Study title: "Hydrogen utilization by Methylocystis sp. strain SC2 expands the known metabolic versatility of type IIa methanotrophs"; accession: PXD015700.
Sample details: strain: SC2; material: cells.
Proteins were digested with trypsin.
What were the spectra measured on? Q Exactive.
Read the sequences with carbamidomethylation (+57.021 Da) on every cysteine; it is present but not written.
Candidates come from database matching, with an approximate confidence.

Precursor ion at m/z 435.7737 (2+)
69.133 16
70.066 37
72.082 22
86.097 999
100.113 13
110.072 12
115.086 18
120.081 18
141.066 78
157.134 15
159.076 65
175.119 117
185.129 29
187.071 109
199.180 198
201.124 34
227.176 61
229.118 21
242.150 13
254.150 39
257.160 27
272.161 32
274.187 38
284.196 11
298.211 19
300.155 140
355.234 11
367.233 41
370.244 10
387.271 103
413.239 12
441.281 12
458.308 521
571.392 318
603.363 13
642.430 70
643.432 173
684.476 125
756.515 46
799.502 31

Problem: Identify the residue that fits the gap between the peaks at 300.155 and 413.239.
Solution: Peak-to-peak difference 113.084; matches leucine or isoleucine (L/I), residue mass 113.084.

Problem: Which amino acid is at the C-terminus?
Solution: Arginine [R].

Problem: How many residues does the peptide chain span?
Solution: The peptide has 8 residues.

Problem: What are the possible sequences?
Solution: ADLLALVR (prob. 99%)

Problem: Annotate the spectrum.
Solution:
- L/I immonium, 86.097
- y4, 458.308
- y5, 571.392
- internal-LL-CO, 199.180
- b3, 300.155
- y6, 684.476
- y1, 175.119
- b2, 187.071
- y3, 387.271
- a2, 159.076
- internal-LL, 227.176
- y2, 274.187
- internal-DL-CO, 201.124
- a3, 272.161
- y7, 799.502
- internal-LA, 185.129
- y2-NH3, 257.160
- V immonium, 72.082
- internal-DL, 229.118
- internal-LLA, 298.211
- internal-LA-CO, 157.134
- y4-NH3, 441.281
- b4, 413.239
- internal-ALV, 284.196
- y3-NH3, 370.244

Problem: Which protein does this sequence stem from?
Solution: ATP-binding cassette domain-containing protein (F7D13_14905, A0ABX6ELJ2, Methylocystis rosea), residues 172 to 179 (not unique: other genes encoding it, 1).

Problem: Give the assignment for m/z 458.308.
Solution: For m/z 458.308, the assignment is y4: the last 4 residues (ALVR), charge 1+.